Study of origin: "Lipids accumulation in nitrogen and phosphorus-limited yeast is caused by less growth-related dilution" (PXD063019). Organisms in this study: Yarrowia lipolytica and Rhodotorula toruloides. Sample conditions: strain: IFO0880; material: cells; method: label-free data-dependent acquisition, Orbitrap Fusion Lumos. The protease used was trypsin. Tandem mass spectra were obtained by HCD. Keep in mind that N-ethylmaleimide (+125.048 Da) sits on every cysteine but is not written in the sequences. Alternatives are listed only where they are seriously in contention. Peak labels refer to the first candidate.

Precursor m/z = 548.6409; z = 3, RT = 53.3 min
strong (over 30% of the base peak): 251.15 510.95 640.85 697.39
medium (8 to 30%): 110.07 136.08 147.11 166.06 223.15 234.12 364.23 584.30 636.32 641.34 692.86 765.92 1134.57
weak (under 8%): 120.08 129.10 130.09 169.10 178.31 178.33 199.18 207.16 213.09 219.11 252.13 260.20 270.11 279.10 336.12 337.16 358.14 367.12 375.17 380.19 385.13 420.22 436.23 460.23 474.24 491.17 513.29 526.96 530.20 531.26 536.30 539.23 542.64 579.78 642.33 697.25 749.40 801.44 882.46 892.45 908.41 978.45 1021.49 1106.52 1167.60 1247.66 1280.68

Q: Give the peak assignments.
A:
110.07 imm H
129.10 y1-H2O+
130.09 y1-NH3+
136.08 imm Y
147.11 y1+
223.15 a2+
251.15 b2+
260.20 y2+
364.23 b3+
436.23 b8++
510.95 y13+++
542.64 precursor-H2O+++
584.30 y10++
636.32 b11++
640.85 y11++
692.86 b12++
697.39 y12++
749.40 b13++
765.92 y13++
1167.60 y10+
1280.68 y11+

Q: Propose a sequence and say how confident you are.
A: IHILGSSYRDELLK
Conf.: very strong